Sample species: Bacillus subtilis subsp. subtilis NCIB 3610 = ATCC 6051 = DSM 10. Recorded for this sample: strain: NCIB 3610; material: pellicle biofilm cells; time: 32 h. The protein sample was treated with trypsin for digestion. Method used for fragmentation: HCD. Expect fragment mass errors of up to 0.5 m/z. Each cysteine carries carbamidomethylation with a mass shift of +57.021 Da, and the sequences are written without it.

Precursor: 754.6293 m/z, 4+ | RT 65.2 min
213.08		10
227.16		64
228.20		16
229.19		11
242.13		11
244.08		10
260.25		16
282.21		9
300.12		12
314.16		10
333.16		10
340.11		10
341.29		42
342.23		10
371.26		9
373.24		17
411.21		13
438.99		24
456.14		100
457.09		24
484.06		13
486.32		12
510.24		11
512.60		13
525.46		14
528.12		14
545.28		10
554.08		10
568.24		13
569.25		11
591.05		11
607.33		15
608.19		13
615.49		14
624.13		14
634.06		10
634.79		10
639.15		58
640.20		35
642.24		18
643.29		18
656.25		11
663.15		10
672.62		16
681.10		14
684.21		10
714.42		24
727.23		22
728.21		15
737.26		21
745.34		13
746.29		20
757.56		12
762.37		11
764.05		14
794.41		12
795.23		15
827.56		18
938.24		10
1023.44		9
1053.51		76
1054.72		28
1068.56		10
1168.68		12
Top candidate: LGEEMFQHQNAIGAVLPPFDSWLLM[Oxidation]R (0.90)
Molecular formula: C137H207N35O38S2
Calculated monoisotopic mass: 3014.4783 Da
Share of listed intensity explained: 11%
Bonds covered: 4 of 25
Taxon: Bacillus subtilis
Peak identities:
213.08		10 = ?
227.16		64 = ?
228.20		16 = ?
229.19		11 = ?
242.13		11 = ?
244.08		10 = ?
260.25		16 = ?
282.21		9 = b3-H2O+
300.12		12 = b3+
314.16		10 = ?
333.16		10 = ?
340.11		10 = ?
341.29		42 = ?
342.23		10 = ?
371.26		9 = ?
373.24		17 = ?
411.21		13 = b4-H2O+ or y6++
438.99		24 = ?
456.14		100 = ?
457.09		24 = ?
484.06		13 = ?
486.32		12 = ?
510.24		11 = ?
512.60		13 = ?
525.46		14 = ?
528.12		14 = ?
545.28		10 = ?
554.08		10 = ?
568.24		13 = ?
569.25		11 = ?
591.05		11 = ?
607.33		15 = ?
608.19		13 = ?
615.49		14 = ?
624.13		14 = ?
634.06		10 = ?
634.79		10 = ?
639.15		58 = y10++
640.20		35 = ?
642.24		18 = ?
643.29		18 = b11++
656.25		11 = ?
663.15		10 = ?
672.62		16 = ?
681.10		14 = ?
684.21		10 = ?
714.42		24 = ?
727.23		22 = ?
728.21		15 = ?
737.26		21 = ?
745.34		13 = ?
746.29		20 = ?
757.56		12 = ?
762.37		11 = ?
764.05		14 = b14++
794.41		12 = ?
795.23		15 = ?
827.56		18 = ?
938.24		10 = ?
1023.44		9 = ?
1053.51		76 = ?
1054.72		28 = ?
1068.56		10 = ?
1168.68		12 = ?